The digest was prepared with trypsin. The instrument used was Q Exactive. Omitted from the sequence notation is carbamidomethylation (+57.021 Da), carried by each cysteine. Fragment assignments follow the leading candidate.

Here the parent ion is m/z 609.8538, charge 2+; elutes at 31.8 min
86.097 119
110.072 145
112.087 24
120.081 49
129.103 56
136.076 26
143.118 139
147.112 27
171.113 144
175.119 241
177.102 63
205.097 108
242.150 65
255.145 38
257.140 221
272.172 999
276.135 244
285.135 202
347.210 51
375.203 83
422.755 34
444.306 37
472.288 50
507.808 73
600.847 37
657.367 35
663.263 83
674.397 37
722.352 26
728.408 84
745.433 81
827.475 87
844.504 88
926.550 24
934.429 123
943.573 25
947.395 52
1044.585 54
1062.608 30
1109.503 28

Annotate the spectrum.
175.119 y1 +R, 444.306 y3 +IR, 674.397 y5 +TE, 745.433 y6 +A, 844.504 y7 +V, 422.755 y7^2+, 943.573 y8 +V, 472.288 y8^2+, 507.808 y9^2+ +A, 205.097 b2 +GF, 276.135 b3 +A, 375.203 b4 +V, 1044.585 b10, 657.367 y5-NH3, 728.408 y6-NH3, 827.475 y7-NH3, 926.550 y8-NH3, 177.102 a2, 347.210 a4, 600.847 precursor-H2O^2+, 86.097 L/I immonium, 112.087 R-NH3 immonium, 120.081 F immonium

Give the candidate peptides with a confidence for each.
GFAVVATEIRR (confidence 0.99)